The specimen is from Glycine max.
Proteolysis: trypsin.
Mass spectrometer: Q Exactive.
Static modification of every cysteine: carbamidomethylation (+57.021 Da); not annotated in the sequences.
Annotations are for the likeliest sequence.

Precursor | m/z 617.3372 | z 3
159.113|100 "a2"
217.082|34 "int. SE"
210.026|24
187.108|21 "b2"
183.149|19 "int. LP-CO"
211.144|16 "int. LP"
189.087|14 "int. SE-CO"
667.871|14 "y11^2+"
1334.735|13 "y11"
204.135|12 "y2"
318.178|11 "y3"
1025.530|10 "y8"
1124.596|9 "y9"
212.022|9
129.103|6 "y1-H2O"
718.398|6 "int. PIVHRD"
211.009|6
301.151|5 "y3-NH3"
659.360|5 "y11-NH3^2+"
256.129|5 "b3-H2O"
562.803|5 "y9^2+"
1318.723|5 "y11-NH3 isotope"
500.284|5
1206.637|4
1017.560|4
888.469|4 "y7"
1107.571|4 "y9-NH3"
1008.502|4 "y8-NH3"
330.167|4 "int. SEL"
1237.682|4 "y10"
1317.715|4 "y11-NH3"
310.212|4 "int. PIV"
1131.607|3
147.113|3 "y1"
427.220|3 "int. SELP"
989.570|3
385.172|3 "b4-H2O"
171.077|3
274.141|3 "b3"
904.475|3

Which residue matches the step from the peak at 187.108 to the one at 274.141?
A gap of 87.033 fits serine (S), residue mass 87.032.

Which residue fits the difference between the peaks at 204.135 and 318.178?
A gap of 114.043 fits asparagine (N), residue mass 114.043.

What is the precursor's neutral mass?
The value is 1848.990 Da, the product of (m/z − 1.00728) and 3.

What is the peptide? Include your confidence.
SVSELPIVHRDWLNGK
Certainty: 99%
Runners-up: none close

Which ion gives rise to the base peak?
What appears at m/z 159.113 is a2, namely the first 2 residues (SV), charge 1+, minus CO.

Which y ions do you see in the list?
y1, y2, y3, y7, y8, y9, y10 and y11.

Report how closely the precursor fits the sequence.
The calculated m/z is 617.3355, so the error is +2.8 ppm.